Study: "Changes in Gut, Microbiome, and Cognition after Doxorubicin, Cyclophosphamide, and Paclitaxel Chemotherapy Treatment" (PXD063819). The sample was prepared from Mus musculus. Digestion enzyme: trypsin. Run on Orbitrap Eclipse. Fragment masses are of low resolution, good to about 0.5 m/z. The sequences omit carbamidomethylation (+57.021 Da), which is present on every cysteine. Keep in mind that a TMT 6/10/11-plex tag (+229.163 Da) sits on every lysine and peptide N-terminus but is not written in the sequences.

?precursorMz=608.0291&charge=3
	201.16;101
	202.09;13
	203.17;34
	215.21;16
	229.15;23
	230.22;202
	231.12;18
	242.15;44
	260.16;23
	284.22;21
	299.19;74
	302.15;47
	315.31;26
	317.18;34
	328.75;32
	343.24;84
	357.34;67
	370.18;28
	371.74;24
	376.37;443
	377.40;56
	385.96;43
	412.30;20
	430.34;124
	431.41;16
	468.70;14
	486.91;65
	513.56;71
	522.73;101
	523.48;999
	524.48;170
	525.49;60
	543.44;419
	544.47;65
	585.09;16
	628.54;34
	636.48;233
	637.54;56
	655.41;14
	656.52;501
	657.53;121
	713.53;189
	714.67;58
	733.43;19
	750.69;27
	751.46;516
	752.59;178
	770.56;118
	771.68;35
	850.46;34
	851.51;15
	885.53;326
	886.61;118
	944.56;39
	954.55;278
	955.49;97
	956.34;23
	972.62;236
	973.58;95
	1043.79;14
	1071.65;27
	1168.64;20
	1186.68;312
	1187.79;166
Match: LSLLGGDSVDIFK
Confidence: confident
Modified residues: only the fixed ones; Theoretical neutral mass: 1821.0653 Da; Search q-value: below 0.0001; Protein's organism: Mus musculus; Precursor neutral mass: 1821.065 Da; Stretches of unproven order: none
Fragment annotation:
	201.16;101 <unknown>
	202.09;13 <unknown>
	203.17;34 <unknown>
	215.21;16 <unknown>
	229.15;23 <unknown>
	230.22;202 <unknown>
	231.12;18 <unknown>
	242.15;44 <unknown>
	260.16;23 <unknown>
	284.22;21 <unknown>
	299.19;74 <unknown>
	302.15;47 <unknown>
	315.31;26 <a1>
	317.18;34 <unknown>
	328.75;32 <unknown>
	343.24;84 <b1>
	357.34;67 <unknown>
	370.18;28 <unknown>
	371.74;24 <unknown>
	376.37;443 <y1>
	377.40;56 <y1 M+1>
	385.96;43 <b6 2+>
	412.30;20 <b2-H2O>
	430.34;124 <b2>
	431.41;16 <b2 M+1>
	468.70;14 <unknown>
	486.91;65 <b8 2+>
	513.56;71 <unknown>
	522.73;101 <unknown>
	523.48;999 <y2>
	524.48;170 <y2 M+1>
	525.49;60 <unknown>
	543.44;419 <b3>
	544.47;65 <b3 M+1>
	585.09;16 <unknown>
	628.54;34 <a4>
	636.48;233 <y3>
	637.54;56 <y3 M+1>
	655.41;14 <unknown>
	656.52;501 <b4>
	657.53;121 <b4 M+1>
	713.53;189 <b5>
	714.67;58 <b5 M+1>
	733.43;19 <unknown>
	750.69;27 <unknown>
	751.46;516 <y4>
	752.59;178 <y4 M+1>
	770.56;118 <b6>
	771.68;35 <b6 M+1>
	850.46;34 <y5>
	851.51;15 <y5 M+1>
	885.53;326 <b7>
	886.61;118 <b7 M+1>
	944.56;39 <unknown>
	954.55;278 <b8-H2O>
	955.49;97 <b8-H2O M+1>
	956.34;23 <unknown>
	972.62;236 <b8>
	973.58;95 <b8 M+1>
	1043.79;14 <unknown>
	1071.65;27 <b9>
	1168.64;20 <unknown>
	1186.68;312 <b10>
	1187.79;166 <b10 M+1>